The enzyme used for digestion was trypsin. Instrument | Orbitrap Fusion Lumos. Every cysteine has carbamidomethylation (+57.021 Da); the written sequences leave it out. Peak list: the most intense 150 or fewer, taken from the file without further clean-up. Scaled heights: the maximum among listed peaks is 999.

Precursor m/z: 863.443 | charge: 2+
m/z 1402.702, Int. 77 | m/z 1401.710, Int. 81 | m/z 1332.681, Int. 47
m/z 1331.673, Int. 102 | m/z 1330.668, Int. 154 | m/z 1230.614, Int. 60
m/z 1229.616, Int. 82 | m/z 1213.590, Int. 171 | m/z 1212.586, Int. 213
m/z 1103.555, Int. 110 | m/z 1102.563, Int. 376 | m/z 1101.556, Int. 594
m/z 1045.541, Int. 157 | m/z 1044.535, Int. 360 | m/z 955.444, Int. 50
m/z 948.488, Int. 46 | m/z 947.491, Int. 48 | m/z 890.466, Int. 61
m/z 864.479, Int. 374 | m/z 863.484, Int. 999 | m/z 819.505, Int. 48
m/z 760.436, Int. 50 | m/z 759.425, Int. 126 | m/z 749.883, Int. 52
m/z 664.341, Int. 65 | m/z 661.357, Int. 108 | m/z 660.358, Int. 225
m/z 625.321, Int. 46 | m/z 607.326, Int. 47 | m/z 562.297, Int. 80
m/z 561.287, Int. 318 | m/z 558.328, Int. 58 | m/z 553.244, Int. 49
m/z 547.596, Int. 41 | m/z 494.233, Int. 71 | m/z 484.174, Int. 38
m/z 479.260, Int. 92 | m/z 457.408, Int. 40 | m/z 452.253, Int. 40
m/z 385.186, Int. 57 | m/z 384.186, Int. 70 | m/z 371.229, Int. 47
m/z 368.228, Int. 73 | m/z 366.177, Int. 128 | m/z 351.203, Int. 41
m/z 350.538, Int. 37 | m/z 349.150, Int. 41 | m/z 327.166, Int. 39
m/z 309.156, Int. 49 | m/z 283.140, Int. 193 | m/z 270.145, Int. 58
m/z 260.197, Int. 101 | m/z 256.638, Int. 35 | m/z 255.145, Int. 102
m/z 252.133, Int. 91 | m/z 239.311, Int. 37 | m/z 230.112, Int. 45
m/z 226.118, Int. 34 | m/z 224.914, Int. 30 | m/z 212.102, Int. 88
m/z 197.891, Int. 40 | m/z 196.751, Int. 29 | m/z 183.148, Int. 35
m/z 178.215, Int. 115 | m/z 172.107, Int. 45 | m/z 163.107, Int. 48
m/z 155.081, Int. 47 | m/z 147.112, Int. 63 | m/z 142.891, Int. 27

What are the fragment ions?
y1 at 147.112; internal-GP at 155.081; internal-GGP at 212.102; internal-GPA at 226.118; internal-TQ at 230.112; internal-PAT-H2O at 252.133; y2 at 260.197; internal-PAT at 270.145; internal-QGP at 283.140; internal-GPAT at 327.166; y3-H2O at 371.229; internal-TQGP at 384.186; b6-H2O at 479.260; y5 at 561.287; b7-H2O at 607.326; b7 at 625.321; y6 at 660.358; y6 M+1 at 661.357; b8-H2O at 664.341; y15 2+ at 749.883; y7 at 759.425; y8 at 890.466; y9 at 947.491; y9 M+1 at 948.488; y10 at 1044.535; y10 M+1 at 1045.541; y11 at 1101.556; y11 M+1 at 1102.563; y12-NH3 at 1212.586; y12-NH3 M+1 at 1213.590; y12 at 1229.616; y12 M+1 at 1230.614; y13 at 1330.668; y13 M+1 at 1331.673; y13 M+2 at 1332.681; y14 at 1401.710; y14 M+1 at 1402.702

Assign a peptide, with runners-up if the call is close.
#1 IGGPATQGPGMVVGDELK (0.99)